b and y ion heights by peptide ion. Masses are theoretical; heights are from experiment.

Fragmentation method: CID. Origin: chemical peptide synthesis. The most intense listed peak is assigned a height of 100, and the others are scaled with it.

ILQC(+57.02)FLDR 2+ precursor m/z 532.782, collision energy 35
(175.119,6%) "y1"
(227.175,24%) "b2"
(290.146,19%) "y2"
(355.234,16%) "b3"
(403.230,11%) "y3"
(419.697,85%) "y6++"
(476.239,24%) "y7++"
(515.265,11%) "b4"
(550.298,17%) "y4"
(662.333,4%) "b5"
(710.329,61%) "y5"
(775.417,10%) "b6"
(838.388,100%) "y6"
(890.444,5%) "b7"
(951.472,7%) "y7"

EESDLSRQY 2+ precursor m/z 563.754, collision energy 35
(182.081,40%) "y1"
(259.092,2%) "b2"
(277.140,7%) "y4++"
(310.140,10%) "y2"
(346.124,3%) "b3"
(391.196,4%) "y6++"
(409.188,3%) "b7++"
(434.712,12%) "y7++"
(461.151,2%) "b4"
(466.241,51%) "y3"
(473.217,100%) "b8++"
(499.233,7%) "y8++"
(553.273,37%) "y4"
(574.235,2%) "b5"
(661.268,1%) "b6"
(666.357,7%) "y5"
(781.384,8%) "y6"
(817.369,12%) "b7"
(868.416,8%) "y7"
(945.427,23%) "b8"
(997.458,3%) "y8"

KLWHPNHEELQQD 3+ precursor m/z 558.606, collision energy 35
(242.186,1%) "b2"
(262.103,7%) "y2"
(283.166,1%) "b4++"
(331.692,1%) "b5++"
(388.714,1%) "b6++"
(390.162,1%) "y3"
(428.266,1%) "b3"
(449.699,1%) "y7++"
(457.243,2%) "b7++"
(503.246,2%) "y4"
(506.720,1%) "y8++"
(521.765,1%) "b8++"
(565.325,3%) "b4"
(586.286,8%) "b9++"
(623.776,1%) "y10++"
(632.289,1%) "y5"
(642.828,28%) "b10++"
(662.377,1%) "b5"
(706.857,100%) "b11++"
(716.816,1%) "y11++"
(761.331,1%) "y6"
(770.886,16%) "b12++"
(773.358,5%) "y12++"
(776.420,1%) "b6"
(898.390,1%) "y7"
(913.479,1%) "b7"
(1042.522,1%) "b8"
(1109.486,1%) "y9"
(1171.564,1%) "b9"
(1284.648,1%) "b10"